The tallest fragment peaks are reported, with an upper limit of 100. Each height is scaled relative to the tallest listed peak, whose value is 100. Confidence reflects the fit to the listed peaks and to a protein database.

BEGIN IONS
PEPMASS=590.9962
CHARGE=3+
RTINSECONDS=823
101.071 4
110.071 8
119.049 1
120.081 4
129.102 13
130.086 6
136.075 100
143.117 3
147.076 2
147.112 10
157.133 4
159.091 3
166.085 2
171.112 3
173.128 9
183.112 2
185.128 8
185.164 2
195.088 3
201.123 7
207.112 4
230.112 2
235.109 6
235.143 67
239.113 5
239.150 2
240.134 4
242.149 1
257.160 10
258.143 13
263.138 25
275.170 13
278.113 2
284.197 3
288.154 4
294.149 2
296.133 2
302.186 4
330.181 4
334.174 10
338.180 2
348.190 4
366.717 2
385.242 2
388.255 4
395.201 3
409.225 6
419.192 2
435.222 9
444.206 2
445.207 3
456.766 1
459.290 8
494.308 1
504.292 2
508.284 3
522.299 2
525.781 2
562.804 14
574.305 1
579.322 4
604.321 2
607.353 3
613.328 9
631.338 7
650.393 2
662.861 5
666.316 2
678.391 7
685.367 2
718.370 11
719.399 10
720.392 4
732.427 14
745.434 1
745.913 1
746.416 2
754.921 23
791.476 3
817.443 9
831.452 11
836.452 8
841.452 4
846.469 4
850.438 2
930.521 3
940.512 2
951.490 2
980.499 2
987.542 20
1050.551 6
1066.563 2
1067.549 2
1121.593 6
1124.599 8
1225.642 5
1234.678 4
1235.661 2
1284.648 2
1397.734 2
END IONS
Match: VYALVTHGVLSGDAIQK
Confidence: 99%
PTMs: none
Calculated mass: 1769.9676 Da
Precursor mass error: -0.5 ppm
Intensity explained: 75%
Bond coverage: 15 of 16
Organism: Dictyostelium discoideum
Order not shown by the fragments: G12-D13
What each peak is:
- imm(Q), 101.071
- imm(H), 110.071
- y1-H2O, 129.102
- y1-NH3, 130.086
- imm(Y), 136.075
- y1, 147.112
- internal AL-CO, 157.133
- internal VT-CO, 173.128
- internal VT-H2O, 183.112
- internal AL, 185.128
- internal HG, 195.088
- internal VT, 201.123
- internal YA-CO, 207.112
- internal YA, 235.109
- a2, 235.143
- internal TH, 239.113
- internal IQ, 242.149
- y2-H2O, 257.160
- y2-NH3, 258.143
- b2, 263.138
- y2, 275.170
- internal ALV, 284.197
- internal THG, 296.133
- b3, 334.174
- internal VTH, 338.180
- internal YAL, 348.190
- internal ALVT, 385.242
- y3, 388.255
- internal VTHG, 395.201
- y4, 459.290
- y11(2+), 562.804
- y12-H2O(2+), 604.321
- y12(2+), 613.328
- y6, 631.338
- y13(2+), 662.861
- y7, 718.370
- y14(2+), 719.399
- y15-H2O(2+), 745.913
- y15-H2O(2+) isotope, 746.416
- y15(2+), 754.921
- y8, 831.452
- y16(2+), 836.452
- b8, 841.452
- y9, 930.521
- b9, 940.512
- y10, 987.542
- y11, 1124.599
- y12, 1225.642

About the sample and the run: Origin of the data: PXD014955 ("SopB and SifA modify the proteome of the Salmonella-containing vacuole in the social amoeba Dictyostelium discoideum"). Organisms in this study: Dictyostelium discoideum and Salmonella enterica subsp. enterica serovar Typhimurium str. 14028S. Proteins were digested with trypsin. Acquisition details: instrument Q Exactive, fragmentation HCD.